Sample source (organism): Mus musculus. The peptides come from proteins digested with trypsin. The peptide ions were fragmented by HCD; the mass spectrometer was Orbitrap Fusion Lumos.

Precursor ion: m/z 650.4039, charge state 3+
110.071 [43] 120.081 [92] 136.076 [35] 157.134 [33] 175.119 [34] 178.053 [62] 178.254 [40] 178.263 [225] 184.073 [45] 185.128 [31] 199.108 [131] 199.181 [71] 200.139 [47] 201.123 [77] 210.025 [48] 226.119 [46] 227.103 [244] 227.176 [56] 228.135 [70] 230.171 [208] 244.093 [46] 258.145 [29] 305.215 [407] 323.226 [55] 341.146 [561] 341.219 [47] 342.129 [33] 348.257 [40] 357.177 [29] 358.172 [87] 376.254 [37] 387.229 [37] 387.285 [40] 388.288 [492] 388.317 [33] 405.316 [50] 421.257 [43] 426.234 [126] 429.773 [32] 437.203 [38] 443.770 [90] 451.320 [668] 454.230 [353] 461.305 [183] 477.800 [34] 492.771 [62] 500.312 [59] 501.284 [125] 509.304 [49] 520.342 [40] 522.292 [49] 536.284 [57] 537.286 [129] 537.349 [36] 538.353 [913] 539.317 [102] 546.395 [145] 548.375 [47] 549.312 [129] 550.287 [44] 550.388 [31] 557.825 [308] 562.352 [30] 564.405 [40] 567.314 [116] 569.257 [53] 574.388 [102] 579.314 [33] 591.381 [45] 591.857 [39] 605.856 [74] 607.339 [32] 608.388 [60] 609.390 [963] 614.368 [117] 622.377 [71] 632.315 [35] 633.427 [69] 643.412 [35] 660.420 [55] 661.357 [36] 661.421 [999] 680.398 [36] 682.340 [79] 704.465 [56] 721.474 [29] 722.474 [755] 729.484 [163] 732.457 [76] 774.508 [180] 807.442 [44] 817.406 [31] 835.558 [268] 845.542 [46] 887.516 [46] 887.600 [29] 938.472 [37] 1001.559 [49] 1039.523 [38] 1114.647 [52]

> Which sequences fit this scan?
DLK(tmtpro)PENLLLASK(tmtpro)
Probability correct: 99%

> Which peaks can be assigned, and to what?
451.32 -> y1; 538.35 -> y2; 609.39 -> y3; 722.47 -> y4; 835.56 -> y5; 661.42 -> b3; 887.52 -> b5; 1001.56 -> b6; 501.28 -> b6^2; 1114.65 -> b7; 557.83 -> b7^2; 614.37 -> b8^2; 520.34 -> y2-H2O; 591.38 -> y3-H2O; 704.47 -> y4-H2O; 643.41 -> b3-H2O; 492.77 -> b6-NH3^2; 549.31 -> b7-NH3^2; 605.86 -> b8-NH3^2; 201.12 -> a2; 633.43 -> a3; 157.13 -> LA-CO internal; 185.13 -> LA internal; 199.11 -> PE-CO internal; 199.18 -> LL-CO internal; 200.14 -> NL-CO internal; 227.10 -> PE internal; 227.18 -> LL internal; 228.14 -> NL internal; 244.09 -> EN internal; 341.15 -> PEN internal; 341.22 -> NLL internal; 357.18 -> ENL internal; 454.23 -> PENL internal; 546.40 -> LK(tmtpro) internal; 567.31 -> PENLL internal; 680.40 -> PENLLL internal; 305.22 -> tag ion